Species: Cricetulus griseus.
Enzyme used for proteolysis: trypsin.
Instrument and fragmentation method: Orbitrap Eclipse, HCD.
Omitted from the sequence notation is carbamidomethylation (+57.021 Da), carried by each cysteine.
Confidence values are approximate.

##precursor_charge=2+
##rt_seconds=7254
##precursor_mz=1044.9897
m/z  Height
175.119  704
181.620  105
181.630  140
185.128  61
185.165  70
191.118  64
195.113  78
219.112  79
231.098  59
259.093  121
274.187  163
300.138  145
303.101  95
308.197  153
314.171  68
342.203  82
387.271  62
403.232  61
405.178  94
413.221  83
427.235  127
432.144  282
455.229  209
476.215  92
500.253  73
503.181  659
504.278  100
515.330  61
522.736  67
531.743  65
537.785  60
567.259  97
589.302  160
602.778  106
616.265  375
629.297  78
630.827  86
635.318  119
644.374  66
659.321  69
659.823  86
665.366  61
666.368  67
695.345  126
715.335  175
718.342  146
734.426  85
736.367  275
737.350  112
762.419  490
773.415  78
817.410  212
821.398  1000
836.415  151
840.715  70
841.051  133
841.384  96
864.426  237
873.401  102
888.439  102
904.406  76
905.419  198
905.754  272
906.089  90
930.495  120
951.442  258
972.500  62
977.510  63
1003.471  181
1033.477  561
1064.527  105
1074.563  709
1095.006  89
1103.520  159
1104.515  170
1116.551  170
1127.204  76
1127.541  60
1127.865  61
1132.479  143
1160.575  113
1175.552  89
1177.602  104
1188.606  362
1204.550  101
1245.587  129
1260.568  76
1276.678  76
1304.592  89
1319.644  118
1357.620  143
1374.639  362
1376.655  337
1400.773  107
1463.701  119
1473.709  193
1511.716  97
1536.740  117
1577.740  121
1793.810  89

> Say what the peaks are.
175.119 y1, 274.187 y2, 387.271 y3, 515.330 y4, 644.374 y5, 773.415 y6, 888.439 y7, 1003.471 y8, 1116.551 y9, 1245.587 y10, 1374.639 y11, 1473.709 y12, 737.350 y12^2, 303.101 b2, 432.144 b3, 503.181 b4, 616.265 b5, 715.335 b6, 1357.620 y11-NH3, 314.171 int. EAL, 342.203 int. LVE

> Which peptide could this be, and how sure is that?
(ac)-MEEALVEELDDEEQLVR
Estimated probability: 99%
Probable co-eluting peptide: AFADALEVIPMALSENSGMNPIQTMTEVR, charge 3, m/z 1045.85; its peaks: 219.112 b2, 403.232 y3, 405.178 b4, 476.215 b5, 504.278 y4, 589.302 b6, 635.318 y5, 718.342 b7, 736.367 y6, 817.410 b8, 864.426 y7, 930.495 b9, 977.510 y8, 1074.563 y9, 1188.606 y10, 1319.644 y11, 1463.701 y13, 1577.740 y14, 1793.810 y16